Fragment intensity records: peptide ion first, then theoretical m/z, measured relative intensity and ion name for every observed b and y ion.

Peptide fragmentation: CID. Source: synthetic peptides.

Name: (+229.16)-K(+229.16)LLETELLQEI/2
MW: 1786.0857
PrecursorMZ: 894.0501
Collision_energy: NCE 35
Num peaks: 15
389.203 1 y3
522.347 2 b5++
586.868 17 b6++
587.428 9 b1
643.410 46 b7++
700.512 49 b2
763.982 52 b9++
813.596 3 b3
828.503 100 b10++
942.639 4 b4
1043.687 2 b5
1172.729 6 b6
1285.813 9 b7
1398.897 14 b8
1526.956 1 b9

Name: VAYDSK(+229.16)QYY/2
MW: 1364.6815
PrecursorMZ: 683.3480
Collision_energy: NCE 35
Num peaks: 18
334.176 2 b3
345.145 16 y2
415.734 1 y4++
447.250 2 b6++
449.203 6 b4
459.250 1 y5++
473.203 8 y3
511.279 28 b7++
536.235 6 b5
592.811 100 b8++
598.295 48 y7++
633.814 5 y8++
830.461 8 y4
893.493 25 b6
917.493 11 y5
1021.552 29 b7
1032.520 12 y6
1195.583 4 y7

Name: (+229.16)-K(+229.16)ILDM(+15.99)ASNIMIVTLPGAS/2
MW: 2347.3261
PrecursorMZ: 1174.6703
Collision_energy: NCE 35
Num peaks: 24
444.245 2 y5
644.361 4 y7
700.512 2 b2
730.931 37 b9++
796.451 70 b10++
813.596 4 b3
852.993 65 b11++
888.486 4 y9
902.527 100 b12++
928.623 13 b4
953.051 61 b13++
1009.593 9 b14++
1058.120 2 b15++
1075.659 2 b5
1086.630 2 b16++
1115.613 2 y11
1122.149 24 b17++
1146.696 15 b6
1347.771 2 b8
1460.855 9 b9
1591.895 7 b10
1704.979 9 b11
1804.048 9 b12
1905.095 4 b13